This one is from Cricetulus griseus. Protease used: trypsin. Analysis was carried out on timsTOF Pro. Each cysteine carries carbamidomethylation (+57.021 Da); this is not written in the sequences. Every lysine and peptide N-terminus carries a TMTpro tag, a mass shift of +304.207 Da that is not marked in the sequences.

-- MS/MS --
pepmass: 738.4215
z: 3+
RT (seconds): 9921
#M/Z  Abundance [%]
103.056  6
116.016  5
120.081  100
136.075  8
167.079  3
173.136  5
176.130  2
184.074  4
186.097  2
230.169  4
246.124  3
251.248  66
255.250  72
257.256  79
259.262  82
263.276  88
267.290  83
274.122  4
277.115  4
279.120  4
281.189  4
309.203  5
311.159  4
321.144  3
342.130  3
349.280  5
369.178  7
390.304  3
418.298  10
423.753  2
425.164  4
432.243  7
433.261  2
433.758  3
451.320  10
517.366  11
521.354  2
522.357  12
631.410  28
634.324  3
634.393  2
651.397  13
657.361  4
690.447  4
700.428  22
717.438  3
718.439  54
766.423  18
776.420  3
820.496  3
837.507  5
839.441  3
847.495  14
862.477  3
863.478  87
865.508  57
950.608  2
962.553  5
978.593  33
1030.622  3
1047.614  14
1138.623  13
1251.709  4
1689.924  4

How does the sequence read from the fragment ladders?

Precursor: m/z 738.4215; charge: 3+; neutral mass: 2212.243 Da.

The y ions, taken from the C-terminus, build up from water plus a proton (19.018):
y1 451.320: +432.302 = K(+304.21)
y2 522.357: +71.037 = A
y3 651.397: +129.040 = E
y4 766.423: +115.026 = D
y5 863.478: +97.055 = P
y6 962.553: +99.075 = V
Going from the last y ion to the whole peptide (MH+): 1250.70 = a gap (residues unknown)

b series | from N-terminus | start H+ (1.007):
b1 418.298: +417.291 = L/I with the terminal +304.21
b2 517.366: +99.068 = V
b3 631.410: +114.044 = N
b4 718.439: +87.029 = S
b5 865.508: +147.069 = F
b6 978.593: +113.085 = L/I
b7 1138.623: +160.030 = C(+57.02)
b8 1251.709: +113.086 = L/I

The peptide comes out as IVNSFLCLVPDEAK, calculated mass 2212.242 Da. The mass differences alone cannot distinguish L from I.

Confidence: very high
Ions assigned:
- 451.320: y1
- 522.357: y2
- 651.397: y3
- 766.423: y4
- 863.478: y5
- 432.243: y5++
- 962.553: y6
- 418.298: b1
- 517.366: b2
- 631.410: b3
- 718.439: b4
- 865.508: b5
- 978.593: b6
- 1138.623: b7
- 1251.709: b8
- 700.428: b4-H2O
- 847.495: b5-H2O
- 390.304: a1
- 690.447: a4
- 274.122: int(LC)
- 342.130: int(PDE)
- 120.081: imm. F